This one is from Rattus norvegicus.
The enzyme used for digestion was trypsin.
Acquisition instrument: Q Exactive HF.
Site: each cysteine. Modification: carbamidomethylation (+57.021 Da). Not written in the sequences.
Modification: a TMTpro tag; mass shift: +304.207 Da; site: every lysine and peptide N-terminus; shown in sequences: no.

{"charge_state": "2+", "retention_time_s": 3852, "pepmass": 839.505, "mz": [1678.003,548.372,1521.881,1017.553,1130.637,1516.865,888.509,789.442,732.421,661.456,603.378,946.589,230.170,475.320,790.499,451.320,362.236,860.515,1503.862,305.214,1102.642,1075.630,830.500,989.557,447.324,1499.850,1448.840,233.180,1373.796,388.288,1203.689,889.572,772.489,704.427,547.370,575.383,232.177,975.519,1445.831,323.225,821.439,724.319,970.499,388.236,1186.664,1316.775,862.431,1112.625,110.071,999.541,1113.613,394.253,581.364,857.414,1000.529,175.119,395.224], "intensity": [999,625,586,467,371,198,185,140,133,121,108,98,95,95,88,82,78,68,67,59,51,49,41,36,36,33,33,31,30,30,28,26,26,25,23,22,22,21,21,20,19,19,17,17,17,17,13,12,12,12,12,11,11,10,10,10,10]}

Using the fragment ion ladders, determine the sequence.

With a charge of 2+, the precursor at m/z 839.505 amounts to 1676.995 Da as a neutral molecule.

y series, read from the C-terminus, beginning at water plus a proton (19.018):
y1 451.320: +432.302 = K(+304.21)
y2 548.372: +97.052 = P
y3 661.456: +113.084 = L/I
y4 790.499: +129.043 = E
y5 889.572: +99.073 = V
y6 946.589: +57.017 = G
y7 1075.630: +129.041 = E
y8 1203.689: +128.059 = Q
y9 1316.775: +113.086 = L/I
MH+ exceeds the last y ion by 361.23, corresponding to G with the terminal +304.21

b ions: N-terminus first, starting mass one proton (1.007):
b1 362.236: +361.229 = G with the terminal +304.21
b2 475.320: +113.084 = L/I
b3 603.378: +128.058 = Q
b4 732.421: +129.043 = E
b5 789.442: +57.021 = G
b6 888.509: +99.067 = V
b7 1017.553: +129.044 = E
b8 1130.637: +113.084 = L/I
What is left from the last b ion to MH+ less water: 529.36 = maybe K(+304.21) + P; order not shown

GLQEGVELPK is the matched peptide, and its calculated mass is 1676.996 Da. Telling L from I takes more than these masses.

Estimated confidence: almost certain, 99%
Explained peaks: 305.214 is intact tag, 362.236 is b1, 447.324 is a2, 451.320 is y1, 475.320 is b2, 548.372 is y2, 575.383 is a3, 603.378 is b3, 661.456 is y3, 704.427 is a4, 732.421 is b4, 772.489 is y4-H2O, 789.442 is b5, 790.499 is y4, 830.500 is parent-H2O(2+), 860.515 is a6, 888.509 is b6, 889.572 is y5, 946.589 is y6, 989.557 is a7, 999.541 is b7-H2O, 1000.529 is b7-NH3, 1017.553 is b7, 1075.630 is y7, 1102.642 is a8, 1112.625 is b8-H2O, 1113.613 is b8-NH3, 1130.637 is b8, 1186.664 is y8-NH3, 1203.689 is y8, 1316.775 is y9, 1678.003 is parent